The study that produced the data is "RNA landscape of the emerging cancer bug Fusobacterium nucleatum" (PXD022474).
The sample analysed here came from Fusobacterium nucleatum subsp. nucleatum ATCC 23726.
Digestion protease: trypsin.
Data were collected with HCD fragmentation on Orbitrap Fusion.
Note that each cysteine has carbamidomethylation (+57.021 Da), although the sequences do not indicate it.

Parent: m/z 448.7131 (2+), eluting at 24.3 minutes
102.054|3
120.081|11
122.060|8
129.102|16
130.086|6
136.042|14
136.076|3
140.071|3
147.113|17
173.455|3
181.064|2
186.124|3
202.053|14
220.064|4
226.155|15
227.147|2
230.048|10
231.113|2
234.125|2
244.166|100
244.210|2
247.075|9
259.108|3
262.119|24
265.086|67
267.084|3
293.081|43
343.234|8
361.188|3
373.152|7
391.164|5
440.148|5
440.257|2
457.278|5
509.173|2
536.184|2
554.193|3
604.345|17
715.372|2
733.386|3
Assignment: M[+31.9898]EFNVPK
How sure: 0.90
Calculated monoisotopic mass: 895.4110 Da | Observed mass: 895.412 Da | Order not fixed by the main ion series: none
Matched peaks:
- 102.05: Imm-E
- 120.08: Imm-F
- 129.10: y1-H2O+
- 130.09: y1-NH3+
- 136.04: a1+
- 147.11: y1+
- 226.16: y2-H2O+
- 234.13: int(FN-CO)
- 244.17: y2+
- 262.12: int(FN)
- 265.09: a2+
- 293.08: b2+
- 343.23: y3+
- 361.19: int(FNV)
- 373.15: int(EFN-H2O)
- 391.16: int(EFN)
- 440.15: b3+
- 457.28: y4+
- 536.18: b4-H2O+
- 554.19: b4+
- 604.35: y5+
- 715.37: y6-H2O+
- 733.39: y6+